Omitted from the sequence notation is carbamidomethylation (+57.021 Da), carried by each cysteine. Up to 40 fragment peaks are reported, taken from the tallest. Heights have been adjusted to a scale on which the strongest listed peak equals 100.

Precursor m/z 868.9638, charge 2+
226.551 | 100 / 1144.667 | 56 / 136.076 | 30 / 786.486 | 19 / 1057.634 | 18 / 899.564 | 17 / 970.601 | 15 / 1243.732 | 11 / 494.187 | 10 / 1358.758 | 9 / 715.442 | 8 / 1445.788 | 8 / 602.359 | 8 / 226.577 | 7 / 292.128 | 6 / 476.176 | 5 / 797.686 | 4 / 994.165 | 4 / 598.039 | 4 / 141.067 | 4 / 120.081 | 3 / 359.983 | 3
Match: AGYSDVSSALALTNVLR
Match confidence: 99%
PTMs: none
Precursor mass error: +1.5 ppm
Explained intensity: 63%
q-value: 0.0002
Measured neutral mass: 1735.913 Da
Order taken from the database: A1-Y3, T13-R17
Identified fragments:
imm Y: 136.076
b3: 292.128
b5-H2O: 476.176
b5: 494.187
y5: 602.359
y6: 715.442
y7: 786.486
y8: 899.564
y9: 970.601
y10: 1057.634
y11: 1144.667
y12: 1243.732
y13: 1358.758
y14: 1445.788

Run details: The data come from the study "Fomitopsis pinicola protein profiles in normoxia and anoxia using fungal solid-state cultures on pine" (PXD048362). Source species: Fomitopsis pinicola. Digestion of the proteins employed trypsin. Analysis was carried out on Orbitrap Exploris 480.